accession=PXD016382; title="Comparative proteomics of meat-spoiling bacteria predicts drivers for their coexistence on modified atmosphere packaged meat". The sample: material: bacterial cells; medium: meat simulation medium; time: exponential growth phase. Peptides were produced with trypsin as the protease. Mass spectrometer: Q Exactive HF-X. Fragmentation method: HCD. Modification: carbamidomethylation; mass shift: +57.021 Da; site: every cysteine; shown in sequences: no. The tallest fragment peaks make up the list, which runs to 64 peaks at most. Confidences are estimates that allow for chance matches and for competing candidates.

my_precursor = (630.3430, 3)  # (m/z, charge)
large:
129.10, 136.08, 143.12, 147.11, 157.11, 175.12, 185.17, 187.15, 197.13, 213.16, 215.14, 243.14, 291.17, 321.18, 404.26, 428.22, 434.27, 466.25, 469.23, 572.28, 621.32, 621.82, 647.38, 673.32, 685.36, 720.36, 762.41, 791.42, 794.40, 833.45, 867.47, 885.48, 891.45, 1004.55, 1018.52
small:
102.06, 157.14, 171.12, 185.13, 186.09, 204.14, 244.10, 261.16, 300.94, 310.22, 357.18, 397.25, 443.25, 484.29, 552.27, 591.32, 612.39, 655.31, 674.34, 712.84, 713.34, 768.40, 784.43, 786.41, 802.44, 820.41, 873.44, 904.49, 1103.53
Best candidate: VIKDGGDVTLEDGSVISGK (99%)
Modified residues: none; Elemental formula: C80H137N21O31; Monoisotopic mass: 1887.9789 Da; Error: +14.9 ppm; Share of listed intensity explained: 36%
Explained peaks: y_1+ = 147.11, y_2+ = 204.14, y_3+ = 291.17, y_4+ = 404.26, y_7+ = 647.38, y_8+ = 762.41, y_9+ = 891.45, y_10+ = 1004.55, b_2+ = 213.16, b_7+ = 685.36, b_8+ = 784.43, b_9+ = 885.48, b_9++ = 443.25, y_1-H2O+ = 129.10, y_9-H2O+ = 873.44, b_9-H2O+ = 867.47, b_16-NH3++ = 791.42, a_2+ = 185.17, E immonium = 102.06
Probable co-eluting peptide: RPPDLPDYMR [z=2] - y_1+ = 175.12, b_4+ = 466.25, y_3+ = 469.23, y_6+ = 794.40, y_9+ = 1103.53